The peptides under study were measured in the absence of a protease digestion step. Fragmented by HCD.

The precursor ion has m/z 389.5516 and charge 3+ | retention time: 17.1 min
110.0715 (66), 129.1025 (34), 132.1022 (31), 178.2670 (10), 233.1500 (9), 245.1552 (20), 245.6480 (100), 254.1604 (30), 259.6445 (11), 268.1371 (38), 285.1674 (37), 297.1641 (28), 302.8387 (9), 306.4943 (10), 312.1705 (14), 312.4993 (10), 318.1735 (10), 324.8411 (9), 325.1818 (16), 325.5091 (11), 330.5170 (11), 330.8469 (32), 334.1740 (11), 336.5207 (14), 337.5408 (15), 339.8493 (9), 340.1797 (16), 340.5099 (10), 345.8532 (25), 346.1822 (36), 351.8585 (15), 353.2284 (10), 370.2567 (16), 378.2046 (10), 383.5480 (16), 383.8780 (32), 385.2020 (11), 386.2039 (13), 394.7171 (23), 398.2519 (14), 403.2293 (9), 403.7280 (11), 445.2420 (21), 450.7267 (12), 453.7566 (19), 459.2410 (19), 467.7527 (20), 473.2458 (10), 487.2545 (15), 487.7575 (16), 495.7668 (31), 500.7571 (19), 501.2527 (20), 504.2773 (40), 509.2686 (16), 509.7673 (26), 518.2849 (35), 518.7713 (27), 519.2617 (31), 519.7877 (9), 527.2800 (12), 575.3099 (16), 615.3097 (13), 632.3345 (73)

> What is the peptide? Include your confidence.
QRIHNRETL
Reliability: confident

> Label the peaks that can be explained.
110.0715: immonium H | 132.1022: y1 | 233.1500: y2 | 259.6445: b4-NH3^2 | 285.1674: b2 | 325.1818: b5^2 | 370.2567: a3 | 383.5480: precursor-H2O^3 | 383.8780: precursor-NH3^3 | 385.2020: y6^2 | 394.7171: b6-NH3^2 | 398.2519: b3 | 403.2293: b6^2 | 459.2410: b7-NH3^2 | 467.7527: b7^2 | 509.2686: b8-H2O^2 | 509.7673: b8-NH3^2 | 615.3097: y5-NH3 | 632.3345: y5

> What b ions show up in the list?
b2, b3, b5, b6 and b7.

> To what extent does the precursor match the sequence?
Calc. m/z 389.5511, error +1.2 ppm.

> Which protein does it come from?
Zinc finger protein 527 (ZNF527, Q8NB42), residues 601 to 609.

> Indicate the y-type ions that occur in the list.
y1, y2, y5 and y6.